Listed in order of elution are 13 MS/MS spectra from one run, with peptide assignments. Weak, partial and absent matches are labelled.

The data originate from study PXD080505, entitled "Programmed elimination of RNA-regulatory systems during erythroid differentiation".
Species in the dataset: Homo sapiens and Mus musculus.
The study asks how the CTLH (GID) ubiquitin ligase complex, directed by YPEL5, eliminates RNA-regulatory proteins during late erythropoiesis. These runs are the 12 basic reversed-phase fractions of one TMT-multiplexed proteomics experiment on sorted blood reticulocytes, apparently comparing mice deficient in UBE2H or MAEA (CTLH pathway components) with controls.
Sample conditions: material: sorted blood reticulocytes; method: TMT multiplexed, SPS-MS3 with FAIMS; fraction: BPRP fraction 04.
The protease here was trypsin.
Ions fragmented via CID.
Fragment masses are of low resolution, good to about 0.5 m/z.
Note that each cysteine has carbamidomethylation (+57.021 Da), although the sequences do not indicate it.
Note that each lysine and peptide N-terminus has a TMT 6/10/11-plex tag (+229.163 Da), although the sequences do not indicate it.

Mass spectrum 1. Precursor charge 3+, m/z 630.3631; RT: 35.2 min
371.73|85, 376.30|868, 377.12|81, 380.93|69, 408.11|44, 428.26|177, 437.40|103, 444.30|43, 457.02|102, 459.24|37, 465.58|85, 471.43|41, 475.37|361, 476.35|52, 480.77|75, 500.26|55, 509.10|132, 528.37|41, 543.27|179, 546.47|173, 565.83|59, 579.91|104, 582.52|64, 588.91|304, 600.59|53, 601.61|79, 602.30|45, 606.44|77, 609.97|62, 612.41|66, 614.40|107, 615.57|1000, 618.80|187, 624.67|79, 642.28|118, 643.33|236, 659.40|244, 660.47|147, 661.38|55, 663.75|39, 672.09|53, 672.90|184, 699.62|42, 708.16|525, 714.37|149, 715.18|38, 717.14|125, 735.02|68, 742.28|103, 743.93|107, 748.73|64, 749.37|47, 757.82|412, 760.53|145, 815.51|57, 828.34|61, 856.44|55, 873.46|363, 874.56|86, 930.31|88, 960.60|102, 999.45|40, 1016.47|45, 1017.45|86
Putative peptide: TQTVTISDT(-h2o)ANAVK
Assignment confidence: 50%
Next best: TQTVTISD(-h2o)TANAVK - 35%
Peak identities for the leading candidate: {"376.30": "y1", "475.37": "y2", "546.47": "y3", "660.47": "y4", "465.58": "y7(2+)", "509.10": "y8(2+)", "459.24": "b2", "659.40": "b4", "760.53": "b5", "873.46": "b6", "437.40": "b6(2+)", "960.60": "b7", "480.77": "b7(2+)", "579.91": "b9(2+)", "615.57": "b10(2+)", "708.16": "b12(2+)", "757.82": "b13(2+)", "528.37": "y3-18", "543.27": "b3-17", "377.12": "y1+i", "476.35": "y2+i", "661.38": "y4+i", "874.56": "b6+i"}

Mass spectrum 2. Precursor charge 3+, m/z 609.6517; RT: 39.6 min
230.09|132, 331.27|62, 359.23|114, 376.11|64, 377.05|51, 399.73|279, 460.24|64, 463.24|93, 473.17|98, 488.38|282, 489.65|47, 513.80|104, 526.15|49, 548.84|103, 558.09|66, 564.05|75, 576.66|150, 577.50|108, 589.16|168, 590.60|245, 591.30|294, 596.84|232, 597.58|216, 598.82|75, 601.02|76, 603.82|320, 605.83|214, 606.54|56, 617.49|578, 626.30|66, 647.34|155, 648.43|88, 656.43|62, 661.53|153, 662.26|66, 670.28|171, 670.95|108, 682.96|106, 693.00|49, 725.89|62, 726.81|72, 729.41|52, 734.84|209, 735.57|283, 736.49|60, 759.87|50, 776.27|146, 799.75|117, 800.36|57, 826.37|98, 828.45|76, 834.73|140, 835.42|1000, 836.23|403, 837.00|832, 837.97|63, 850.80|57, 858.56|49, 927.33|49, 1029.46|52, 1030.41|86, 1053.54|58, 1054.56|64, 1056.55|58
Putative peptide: EEEPSVEEALSK, carrying a sodium ion in place of a proton (+21.982 Da) at an undetermined site
Assignment confidence: 90%
Peak identities: {"463.24": "y2", "576.66": "y3", "647.34": "y4", "513.80": "y7(2+)", "605.83": "y9(2+)", "670.28": "y10(2+)", "734.84": "y11(2+)", "359.23": "b1", "488.38": "b2", "617.49": "b3", "1029.46": "b7", "682.96": "b10(2+)", "661.53": "y10-18(2+)", "331.27": "a1", "603.82": "prec-18(3+)"}

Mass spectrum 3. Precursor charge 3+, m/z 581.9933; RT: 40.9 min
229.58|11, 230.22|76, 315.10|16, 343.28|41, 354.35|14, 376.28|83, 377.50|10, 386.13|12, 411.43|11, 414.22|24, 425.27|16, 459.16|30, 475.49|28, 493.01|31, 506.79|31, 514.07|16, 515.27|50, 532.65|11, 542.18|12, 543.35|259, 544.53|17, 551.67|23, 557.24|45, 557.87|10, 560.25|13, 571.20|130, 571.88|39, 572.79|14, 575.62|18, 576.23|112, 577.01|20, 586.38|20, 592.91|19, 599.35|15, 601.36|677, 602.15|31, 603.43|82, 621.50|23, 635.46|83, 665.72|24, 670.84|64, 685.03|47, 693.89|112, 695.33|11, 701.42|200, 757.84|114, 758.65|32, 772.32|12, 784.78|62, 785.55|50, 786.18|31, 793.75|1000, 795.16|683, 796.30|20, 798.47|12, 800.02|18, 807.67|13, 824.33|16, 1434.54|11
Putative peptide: LAEVGQYEQVK and a sodium ion in place of a proton (+21.982 Da), position not fixed by the fragments
Assignment confidence: 90%
Peak identities: {"376.28": "y1", "475.49": "y2", "603.43": "y3", "459.16": "y5(2+)", "551.67": "y7(2+)", "601.36": "y8(2+)", "665.72": "y9(2+)", "701.42": "y10(2+)", "343.28": "b1", "543.35": "b3", "571.20": "b8(2+)", "635.46": "b9(2+)", "685.03": "b10(2+)", "586.38": "y3-17", "515.27": "a3", "576.23": "prec-18(3+)", "544.53": "b3+i"}

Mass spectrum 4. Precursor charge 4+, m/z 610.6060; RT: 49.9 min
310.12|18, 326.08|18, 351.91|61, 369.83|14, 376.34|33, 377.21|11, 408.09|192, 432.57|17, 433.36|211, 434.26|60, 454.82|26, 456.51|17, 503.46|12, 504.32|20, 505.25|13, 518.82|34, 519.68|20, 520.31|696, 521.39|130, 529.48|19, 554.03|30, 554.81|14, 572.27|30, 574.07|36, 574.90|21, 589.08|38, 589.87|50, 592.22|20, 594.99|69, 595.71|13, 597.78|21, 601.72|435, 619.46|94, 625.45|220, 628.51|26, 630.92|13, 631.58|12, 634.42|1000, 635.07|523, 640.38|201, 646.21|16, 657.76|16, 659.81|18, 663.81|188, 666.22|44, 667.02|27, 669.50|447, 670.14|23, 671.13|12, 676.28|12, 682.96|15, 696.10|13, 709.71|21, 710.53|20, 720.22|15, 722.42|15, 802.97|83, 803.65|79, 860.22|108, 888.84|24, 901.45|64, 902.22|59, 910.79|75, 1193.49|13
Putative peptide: NLKPPPPESWNTVSGK isolated at M+1
Assignment confidence: 99%
Peak identities: {"376.34": "y1", "433.36": "y2", "520.31": "y3", "619.46": "y4", "408.09": "b3(2+)", "601.72": "b7(2+)", "802.97": "b10(2+)", "860.22": "b11(2+)", "910.79": "b12(2+)", "377.21": "y1+i", "434.26": "y2+i", "521.39": "y3+i"}

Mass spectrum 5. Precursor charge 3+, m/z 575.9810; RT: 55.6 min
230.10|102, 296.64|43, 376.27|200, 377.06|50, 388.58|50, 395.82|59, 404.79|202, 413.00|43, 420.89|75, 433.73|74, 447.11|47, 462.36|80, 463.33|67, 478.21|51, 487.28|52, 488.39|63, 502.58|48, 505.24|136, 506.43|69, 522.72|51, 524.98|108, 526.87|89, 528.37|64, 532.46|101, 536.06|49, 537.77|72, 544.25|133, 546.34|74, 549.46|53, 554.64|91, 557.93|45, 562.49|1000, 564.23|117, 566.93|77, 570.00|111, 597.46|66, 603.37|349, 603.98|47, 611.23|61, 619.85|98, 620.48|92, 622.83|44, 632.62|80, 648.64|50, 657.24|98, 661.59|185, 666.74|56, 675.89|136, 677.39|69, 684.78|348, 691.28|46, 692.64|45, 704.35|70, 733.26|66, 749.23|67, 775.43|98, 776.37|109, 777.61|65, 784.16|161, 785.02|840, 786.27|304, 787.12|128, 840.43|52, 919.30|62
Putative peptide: EEDIAVLAEEK, carrying a sodium ion in place of a proton (+21.982 Da) at an undetermined site
Assignment confidence: 90%
Peak identities: {"376.27": "y1", "505.24": "y2", "840.43": "y5", "420.89": "y5(2+)", "562.49": "y8(2+)", "619.85": "y9(2+)", "684.78": "y10(2+)", "603.37": "b3", "487.28": "y2-18", "526.87": "b8-18(2+)", "570.00": "prec-18(3+)"}

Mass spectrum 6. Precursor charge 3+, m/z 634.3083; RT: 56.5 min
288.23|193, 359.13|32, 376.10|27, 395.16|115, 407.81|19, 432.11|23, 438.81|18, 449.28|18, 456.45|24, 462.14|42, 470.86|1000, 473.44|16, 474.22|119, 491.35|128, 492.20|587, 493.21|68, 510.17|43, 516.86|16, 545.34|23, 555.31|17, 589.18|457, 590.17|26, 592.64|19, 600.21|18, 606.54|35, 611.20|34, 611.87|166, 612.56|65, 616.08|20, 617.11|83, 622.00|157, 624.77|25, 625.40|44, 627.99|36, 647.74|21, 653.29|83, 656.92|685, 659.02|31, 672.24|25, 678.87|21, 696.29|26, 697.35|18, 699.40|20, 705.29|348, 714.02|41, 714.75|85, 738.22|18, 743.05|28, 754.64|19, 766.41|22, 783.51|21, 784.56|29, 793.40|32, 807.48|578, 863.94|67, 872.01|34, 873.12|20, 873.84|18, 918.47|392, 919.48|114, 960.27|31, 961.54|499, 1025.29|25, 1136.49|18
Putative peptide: EDDSGLDPYIQELR, carrying a sodium ion in place of a proton (+21.982 Da) at an undetermined site
Assignment confidence: 40%
Peak identities: {"288.23": "y2", "545.34": "y4", "918.47": "y7", "656.92": "y11(2+)", "714.75": "y12(2+)", "359.13": "b1", "474.22": "b2", "589.18": "b3", "492.20": "b7(2+)", "622.00": "b9(2+)", "678.87": "b10(2+)", "743.05": "b11(2+)", "807.48": "b12(2+)", "863.94": "b13(2+)", "705.29": "y12-18(2+) or a5", "590.17": "b3+i", "919.48": "y7+i"}

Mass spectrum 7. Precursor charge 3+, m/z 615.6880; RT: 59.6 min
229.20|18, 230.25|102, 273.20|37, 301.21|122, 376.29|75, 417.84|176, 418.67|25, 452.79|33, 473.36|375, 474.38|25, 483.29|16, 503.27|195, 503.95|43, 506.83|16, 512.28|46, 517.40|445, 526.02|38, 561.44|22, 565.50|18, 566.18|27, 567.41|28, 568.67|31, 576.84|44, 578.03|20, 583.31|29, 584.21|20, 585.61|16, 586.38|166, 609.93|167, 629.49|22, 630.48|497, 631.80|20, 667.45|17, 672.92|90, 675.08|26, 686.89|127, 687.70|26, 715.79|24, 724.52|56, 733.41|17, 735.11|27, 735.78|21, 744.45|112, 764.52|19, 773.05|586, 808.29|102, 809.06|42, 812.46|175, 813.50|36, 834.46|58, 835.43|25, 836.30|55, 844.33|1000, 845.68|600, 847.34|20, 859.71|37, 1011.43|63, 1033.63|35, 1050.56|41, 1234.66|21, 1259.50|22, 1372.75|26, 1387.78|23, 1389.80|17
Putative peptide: no reliable match

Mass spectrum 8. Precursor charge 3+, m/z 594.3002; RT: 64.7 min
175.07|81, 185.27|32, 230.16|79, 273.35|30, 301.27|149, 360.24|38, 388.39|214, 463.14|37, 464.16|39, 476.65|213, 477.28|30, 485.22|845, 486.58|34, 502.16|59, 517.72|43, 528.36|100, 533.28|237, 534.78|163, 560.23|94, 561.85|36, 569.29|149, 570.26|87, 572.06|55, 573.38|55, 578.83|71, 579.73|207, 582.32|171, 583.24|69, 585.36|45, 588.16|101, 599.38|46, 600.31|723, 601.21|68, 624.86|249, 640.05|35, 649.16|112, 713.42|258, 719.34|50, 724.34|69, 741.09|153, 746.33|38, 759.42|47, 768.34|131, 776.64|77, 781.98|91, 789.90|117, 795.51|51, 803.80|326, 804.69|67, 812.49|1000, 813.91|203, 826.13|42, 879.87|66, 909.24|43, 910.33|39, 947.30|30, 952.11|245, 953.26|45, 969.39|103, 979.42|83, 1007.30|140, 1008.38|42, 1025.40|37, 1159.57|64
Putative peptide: ASPDLVPMGEWTAR and a sodium ion in place of a proton (+21.982 Da), position not fixed by the fragments
Assignment confidence: 90%
Peak identities: {"175.07": "y1", "533.28": "y4", "969.39": "y8", "534.78": "y9(2+)", "649.16": "y11(2+)", "741.09": "y13(2+)", "301.27": "b1", "600.31": "b4", "713.42": "b5", "812.49": "b6", "624.86": "b10(2+)", "768.34": "b12(2+)", "803.80": "b13(2+)", "724.34": "y6-17", "759.42": "b12-18(2+)", "360.24": "a2", "476.65": "y8-17(2+) or y8-18(2+)", "485.22": "y8(2+) or b3", "582.32": "b4-18 or y10-18(2+)", "601.21": "b4+i"}

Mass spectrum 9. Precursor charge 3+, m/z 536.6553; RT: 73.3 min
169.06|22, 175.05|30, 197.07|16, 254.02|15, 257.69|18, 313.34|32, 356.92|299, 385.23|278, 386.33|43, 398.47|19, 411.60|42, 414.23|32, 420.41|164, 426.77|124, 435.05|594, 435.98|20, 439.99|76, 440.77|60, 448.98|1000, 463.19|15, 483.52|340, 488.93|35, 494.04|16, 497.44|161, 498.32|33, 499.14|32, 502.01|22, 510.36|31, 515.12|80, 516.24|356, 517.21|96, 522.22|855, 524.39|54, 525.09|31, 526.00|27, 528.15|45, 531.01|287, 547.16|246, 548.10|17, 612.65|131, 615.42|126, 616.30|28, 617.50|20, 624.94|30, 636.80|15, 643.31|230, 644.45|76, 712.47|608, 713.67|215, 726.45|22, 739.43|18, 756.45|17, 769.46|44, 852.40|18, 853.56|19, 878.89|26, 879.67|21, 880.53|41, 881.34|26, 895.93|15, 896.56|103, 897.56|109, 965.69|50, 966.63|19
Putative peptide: LATQLT(-h2o)GPVMPIR
Assignment confidence: 90%
Peak identities: {"175.05": "y1", "516.24": "y4", "615.42": "y5", "712.47": "y6", "356.92": "y6(2+)", "769.46": "y7", "426.77": "y8(2+)", "483.52": "y9(2+)", "414.23": "b2", "515.12": "b3", "643.31": "b4", "420.41": "b6(2+)", "896.56": "b7", "448.98": "b7(2+)", "612.65": "b10(2+)", "385.23": "y3 or y7(2+)", "497.44": "b8(2+) or b3-18", "547.16": "b9(2+) or y10(2+)", "531.01": "prec-18(3+)", "517.21": "y4+i", "616.30": "y5+i", "644.45": "b4+i", "713.67": "y6+i"}

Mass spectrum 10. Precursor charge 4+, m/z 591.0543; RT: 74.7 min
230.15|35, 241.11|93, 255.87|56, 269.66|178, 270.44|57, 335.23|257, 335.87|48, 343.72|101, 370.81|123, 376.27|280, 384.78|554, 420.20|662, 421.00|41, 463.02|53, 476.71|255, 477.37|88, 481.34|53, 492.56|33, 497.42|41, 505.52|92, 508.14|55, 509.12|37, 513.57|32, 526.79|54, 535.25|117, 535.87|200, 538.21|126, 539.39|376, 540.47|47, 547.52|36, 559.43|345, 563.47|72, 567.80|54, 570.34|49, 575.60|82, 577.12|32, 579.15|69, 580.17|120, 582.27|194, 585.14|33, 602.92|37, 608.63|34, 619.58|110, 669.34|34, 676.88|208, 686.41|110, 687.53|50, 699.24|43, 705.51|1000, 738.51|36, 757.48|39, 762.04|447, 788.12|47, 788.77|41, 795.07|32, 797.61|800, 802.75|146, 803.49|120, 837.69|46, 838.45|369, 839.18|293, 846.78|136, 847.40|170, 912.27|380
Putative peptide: NHGMVALGDTVEEAFYK + a sodium ion in place of a proton (+21.982 Da) (site open)
Assignment confidence: 90%
Peak identities: {"376.27": "y1", "539.39": "y2", "686.41": "y3", "343.72": "y3(2+)", "757.48": "y4", "676.88": "y9(2+)", "705.51": "y10(2+)", "762.04": "y11(2+)", "797.61": "y12(2+)", "847.40": "y13(2+)", "481.34": "b2", "241.11": "b2(2+)", "538.21": "b3", "269.66": "b3(2+)", "335.23": "b4(2+)", "384.78": "b5(2+)", "420.20": "b6(2+)", "476.71": "b7(2+)", "505.52": "b8(2+)", "738.51": "b12(2+)", "802.75": "b13(2+)", "838.45": "b14(2+)", "912.27": "y14(2+) or b15(2+)", "540.47": "y2+i", "687.53": "y3+i"}

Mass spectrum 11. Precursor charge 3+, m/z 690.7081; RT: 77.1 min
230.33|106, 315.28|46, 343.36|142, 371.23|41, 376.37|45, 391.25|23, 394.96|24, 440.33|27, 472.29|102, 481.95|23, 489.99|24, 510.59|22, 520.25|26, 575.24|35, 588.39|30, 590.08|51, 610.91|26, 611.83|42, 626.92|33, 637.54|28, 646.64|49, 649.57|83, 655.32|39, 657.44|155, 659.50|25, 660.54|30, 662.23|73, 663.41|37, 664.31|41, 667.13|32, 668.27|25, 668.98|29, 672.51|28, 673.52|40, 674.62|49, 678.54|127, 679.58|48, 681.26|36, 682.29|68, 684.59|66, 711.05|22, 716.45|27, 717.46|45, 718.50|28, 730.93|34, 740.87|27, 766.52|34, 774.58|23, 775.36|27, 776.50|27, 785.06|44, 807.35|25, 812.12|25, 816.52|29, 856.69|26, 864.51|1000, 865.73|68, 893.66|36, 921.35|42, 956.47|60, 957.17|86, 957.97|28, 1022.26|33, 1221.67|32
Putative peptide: IPVAFPTGDANSLCK with a sodium ion in place of a proton (+21.982 Da) (unlocalised)
Assignment confidence: 90%
Peak identities: {"376.37": "y1", "649.57": "y3", "657.44": "y10(2+)", "730.93": "y11(2+)", "766.52": "y12(2+)", "864.51": "y14(2+)", "343.36": "b1", "440.33": "b2", "315.28": "a1"}

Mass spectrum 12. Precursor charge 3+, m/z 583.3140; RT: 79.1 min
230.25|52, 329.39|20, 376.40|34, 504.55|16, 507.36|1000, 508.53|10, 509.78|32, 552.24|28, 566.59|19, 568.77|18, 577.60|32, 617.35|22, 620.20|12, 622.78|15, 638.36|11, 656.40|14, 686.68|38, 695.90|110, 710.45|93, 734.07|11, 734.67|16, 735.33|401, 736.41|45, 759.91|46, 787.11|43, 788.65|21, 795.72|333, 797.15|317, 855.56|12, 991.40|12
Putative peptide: VCMDFNIIQK with a sodium ion in place of a proton (+21.982 Da); the site is not settled
Assignment confidence: 40%
Peak identities: {"376.40": "y1", "617.35": "y3", "710.45": "y9(2+)", "329.39": "b1", "509.78": "b6(2+)", "577.60": "prec-18(3+)"}

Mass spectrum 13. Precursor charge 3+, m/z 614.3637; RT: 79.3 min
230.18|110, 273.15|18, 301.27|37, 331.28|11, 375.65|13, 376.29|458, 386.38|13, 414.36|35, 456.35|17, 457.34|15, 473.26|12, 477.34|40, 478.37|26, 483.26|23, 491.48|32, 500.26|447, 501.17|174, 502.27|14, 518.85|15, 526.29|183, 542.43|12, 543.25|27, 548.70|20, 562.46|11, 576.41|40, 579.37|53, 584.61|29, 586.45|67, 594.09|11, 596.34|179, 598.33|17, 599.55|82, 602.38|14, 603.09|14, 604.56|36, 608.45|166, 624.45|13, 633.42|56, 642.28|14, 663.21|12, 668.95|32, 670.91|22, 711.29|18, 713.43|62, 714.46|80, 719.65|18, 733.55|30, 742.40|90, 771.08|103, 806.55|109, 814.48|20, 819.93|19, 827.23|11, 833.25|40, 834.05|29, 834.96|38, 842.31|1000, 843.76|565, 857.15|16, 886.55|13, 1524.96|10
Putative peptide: no confident match